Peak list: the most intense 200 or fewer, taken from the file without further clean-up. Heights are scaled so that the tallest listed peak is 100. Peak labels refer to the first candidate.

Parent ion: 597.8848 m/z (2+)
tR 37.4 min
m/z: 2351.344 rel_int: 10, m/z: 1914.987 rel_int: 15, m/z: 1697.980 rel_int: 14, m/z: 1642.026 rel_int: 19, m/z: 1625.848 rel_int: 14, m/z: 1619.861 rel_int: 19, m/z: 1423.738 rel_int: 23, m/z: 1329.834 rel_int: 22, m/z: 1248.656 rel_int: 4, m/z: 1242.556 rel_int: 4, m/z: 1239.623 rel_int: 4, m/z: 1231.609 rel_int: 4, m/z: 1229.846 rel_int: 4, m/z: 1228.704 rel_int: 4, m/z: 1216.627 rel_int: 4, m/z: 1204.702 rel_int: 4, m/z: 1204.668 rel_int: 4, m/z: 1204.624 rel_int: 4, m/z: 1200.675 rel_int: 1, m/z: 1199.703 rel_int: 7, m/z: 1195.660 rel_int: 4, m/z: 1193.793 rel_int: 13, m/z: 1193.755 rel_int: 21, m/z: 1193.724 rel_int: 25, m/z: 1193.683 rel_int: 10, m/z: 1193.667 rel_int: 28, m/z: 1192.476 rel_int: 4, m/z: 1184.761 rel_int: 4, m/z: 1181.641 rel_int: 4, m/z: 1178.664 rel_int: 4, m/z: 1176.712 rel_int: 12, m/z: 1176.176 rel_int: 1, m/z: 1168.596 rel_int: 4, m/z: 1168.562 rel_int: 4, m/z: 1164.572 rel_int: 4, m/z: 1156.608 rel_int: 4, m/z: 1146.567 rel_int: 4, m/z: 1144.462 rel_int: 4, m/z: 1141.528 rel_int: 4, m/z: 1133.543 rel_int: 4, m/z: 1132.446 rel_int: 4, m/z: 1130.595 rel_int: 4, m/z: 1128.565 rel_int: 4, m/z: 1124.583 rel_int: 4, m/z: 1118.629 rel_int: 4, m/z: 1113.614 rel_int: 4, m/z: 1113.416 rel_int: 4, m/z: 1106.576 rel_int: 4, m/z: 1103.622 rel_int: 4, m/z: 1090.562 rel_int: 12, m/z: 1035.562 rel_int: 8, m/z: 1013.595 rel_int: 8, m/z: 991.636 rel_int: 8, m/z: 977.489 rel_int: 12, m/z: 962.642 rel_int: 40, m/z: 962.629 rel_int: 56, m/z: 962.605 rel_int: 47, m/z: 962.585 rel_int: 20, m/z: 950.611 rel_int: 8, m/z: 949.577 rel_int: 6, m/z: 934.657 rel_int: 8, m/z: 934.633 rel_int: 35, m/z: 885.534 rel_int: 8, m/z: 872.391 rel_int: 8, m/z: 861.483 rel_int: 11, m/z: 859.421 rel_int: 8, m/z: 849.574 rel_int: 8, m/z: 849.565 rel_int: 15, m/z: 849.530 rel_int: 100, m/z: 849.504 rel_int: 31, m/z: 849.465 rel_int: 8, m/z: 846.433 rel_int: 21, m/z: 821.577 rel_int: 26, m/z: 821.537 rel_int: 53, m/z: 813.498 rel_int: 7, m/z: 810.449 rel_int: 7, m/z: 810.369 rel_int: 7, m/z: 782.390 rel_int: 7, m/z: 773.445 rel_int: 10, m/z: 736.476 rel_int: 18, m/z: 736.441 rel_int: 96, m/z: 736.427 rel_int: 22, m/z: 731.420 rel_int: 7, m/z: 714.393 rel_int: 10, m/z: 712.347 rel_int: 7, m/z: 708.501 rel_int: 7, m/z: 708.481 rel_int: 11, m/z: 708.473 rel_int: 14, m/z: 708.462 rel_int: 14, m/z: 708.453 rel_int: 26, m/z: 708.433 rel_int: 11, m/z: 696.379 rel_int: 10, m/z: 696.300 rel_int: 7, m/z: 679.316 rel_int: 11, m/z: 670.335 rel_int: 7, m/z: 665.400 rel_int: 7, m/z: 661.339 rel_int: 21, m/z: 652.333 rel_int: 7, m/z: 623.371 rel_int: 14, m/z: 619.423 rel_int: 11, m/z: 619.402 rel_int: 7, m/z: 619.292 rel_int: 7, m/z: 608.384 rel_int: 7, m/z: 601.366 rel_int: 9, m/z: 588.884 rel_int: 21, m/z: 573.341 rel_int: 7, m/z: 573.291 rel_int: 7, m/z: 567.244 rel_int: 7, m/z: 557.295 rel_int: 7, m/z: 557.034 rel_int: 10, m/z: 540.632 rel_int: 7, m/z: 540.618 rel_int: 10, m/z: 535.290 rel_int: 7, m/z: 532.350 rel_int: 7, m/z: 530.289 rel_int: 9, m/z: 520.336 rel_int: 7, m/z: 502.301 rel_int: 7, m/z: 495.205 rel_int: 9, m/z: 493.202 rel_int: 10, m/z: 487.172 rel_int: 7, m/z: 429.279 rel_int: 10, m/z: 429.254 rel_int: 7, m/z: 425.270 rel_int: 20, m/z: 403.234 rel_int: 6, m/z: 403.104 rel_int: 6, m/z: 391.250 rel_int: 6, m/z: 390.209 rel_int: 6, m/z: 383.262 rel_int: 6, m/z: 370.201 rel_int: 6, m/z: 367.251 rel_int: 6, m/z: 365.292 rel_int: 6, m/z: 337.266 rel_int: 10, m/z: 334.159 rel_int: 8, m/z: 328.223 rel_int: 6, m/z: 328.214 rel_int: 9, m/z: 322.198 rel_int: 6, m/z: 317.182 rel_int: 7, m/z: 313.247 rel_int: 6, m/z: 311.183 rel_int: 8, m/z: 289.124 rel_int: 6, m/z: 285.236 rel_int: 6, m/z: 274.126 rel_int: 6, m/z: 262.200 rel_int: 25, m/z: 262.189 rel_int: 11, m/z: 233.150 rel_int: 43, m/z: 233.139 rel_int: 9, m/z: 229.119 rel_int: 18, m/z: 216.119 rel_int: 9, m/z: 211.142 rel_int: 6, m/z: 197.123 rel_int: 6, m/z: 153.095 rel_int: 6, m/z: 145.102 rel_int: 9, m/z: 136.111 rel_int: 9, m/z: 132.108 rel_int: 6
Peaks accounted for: y2 +TL = 233.15 | b2 +LP = 211.14 | b3 +R = 367.25 | b6 +GLA = 608.38 | b7 +G = 665.40 | b8 +A = 736.44 | b9 +L = 849.53 | b9++ = 425.27 | b10 +L = 962.61 | b11++ +T = 532.35 | y3-H2O = 328.21 | b5-NH3 = 520.34 | a8 = 708.45 | a9 = 821.54 | p-H2O++ = 588.88 | int PRG = 311.18 | int LLT = 328.22
Peptide candidates:
* LPRGLAGALLTL (99%)
Mods: none; Elemental formula: C55H99N15O14; Precursor error: +4.6 ppm; Share of listed intensity explained: 26%; Protein: Beta-1,3-N-acetylglucosaminyltransferase manic fringe (MFNG, O00587); Species: Homo sapiens; Observed mass: 1193.755 Da; Order not fixed by the main ion series: L1-P2, G4-A6

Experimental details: Material from Homo sapiens was analysed. Experimental condition: run type: fraction series; strain: IHW09013; material: HLA-homozygous B lymphoblastoid cells; medium: RPMI with 15% fetal bovine serum and sodium pyruvate; extract: HLA-DQ-bound peptides (SPVL3 antibody affinity eluate); fraction: RP-HPLC fraction 26. Enzyme field: none; sample not digested. The mass spectrometer used for acquisition was TripleTOF 5600.